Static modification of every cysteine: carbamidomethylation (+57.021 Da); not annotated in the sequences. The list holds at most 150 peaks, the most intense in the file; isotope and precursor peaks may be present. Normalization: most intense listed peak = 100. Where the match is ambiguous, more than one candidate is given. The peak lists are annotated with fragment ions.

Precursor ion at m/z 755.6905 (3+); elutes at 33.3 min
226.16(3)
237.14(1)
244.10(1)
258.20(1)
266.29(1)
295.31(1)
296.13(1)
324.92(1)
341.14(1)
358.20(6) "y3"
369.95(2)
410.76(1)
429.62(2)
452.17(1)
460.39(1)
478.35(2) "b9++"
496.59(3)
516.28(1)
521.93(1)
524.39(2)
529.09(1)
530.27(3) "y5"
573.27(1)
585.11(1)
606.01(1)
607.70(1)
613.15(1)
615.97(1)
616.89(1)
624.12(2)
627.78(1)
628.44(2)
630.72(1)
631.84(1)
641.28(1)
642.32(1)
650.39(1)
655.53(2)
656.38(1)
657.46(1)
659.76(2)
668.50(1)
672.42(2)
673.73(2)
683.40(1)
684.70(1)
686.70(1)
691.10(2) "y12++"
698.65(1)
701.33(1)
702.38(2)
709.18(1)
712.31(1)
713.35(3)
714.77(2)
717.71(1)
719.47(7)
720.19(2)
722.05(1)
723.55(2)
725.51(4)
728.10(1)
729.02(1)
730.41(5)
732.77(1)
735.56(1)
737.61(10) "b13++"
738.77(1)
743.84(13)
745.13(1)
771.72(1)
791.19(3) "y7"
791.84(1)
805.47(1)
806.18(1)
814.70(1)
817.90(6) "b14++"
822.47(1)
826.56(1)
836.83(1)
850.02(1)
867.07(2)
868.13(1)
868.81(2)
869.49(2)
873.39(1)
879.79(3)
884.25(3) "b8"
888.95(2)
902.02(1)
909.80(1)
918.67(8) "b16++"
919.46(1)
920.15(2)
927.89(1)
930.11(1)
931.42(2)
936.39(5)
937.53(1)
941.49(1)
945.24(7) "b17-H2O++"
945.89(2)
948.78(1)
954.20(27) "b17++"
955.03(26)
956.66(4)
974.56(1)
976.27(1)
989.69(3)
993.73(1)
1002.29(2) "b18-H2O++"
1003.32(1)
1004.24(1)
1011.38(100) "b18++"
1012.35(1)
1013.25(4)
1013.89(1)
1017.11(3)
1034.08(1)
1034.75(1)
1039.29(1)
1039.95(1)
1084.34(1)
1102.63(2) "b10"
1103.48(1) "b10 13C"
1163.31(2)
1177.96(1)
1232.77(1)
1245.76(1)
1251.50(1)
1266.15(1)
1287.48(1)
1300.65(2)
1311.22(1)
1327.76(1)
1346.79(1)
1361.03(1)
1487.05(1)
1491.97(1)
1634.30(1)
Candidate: DADRLAELAFEDQCTTANPK, confident
Calculated monoisotopic mass: 2264.0379 Da
Share of listed intensity explained: 48%
Protein: Aldehyde-alcohol dehydrogenase (C8U37_1337, A0A2T5I843)
Organism: Trichococcus patagoniensis
Observed mass: 2264.050 Da
Order not fixed by the main ion series: D1-L8, E11-Q13, P19-K20

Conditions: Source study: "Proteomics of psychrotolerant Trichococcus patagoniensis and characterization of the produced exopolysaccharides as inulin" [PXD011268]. Origin (species): Trichococcus patagoniensis. Recorded for this sample: strain: DSM 18806T; material: cells; treatment: growth at 30 °C; extract: French press lysate, in-gel tryptic digest; fraction: gel slice a. Peptides were generated by digestion with trypsin. Spectra were recorded on LTQ Orbitrap using CID fragmentation. Fragments were measured at unit resolution, so match them within 0.5 m/z.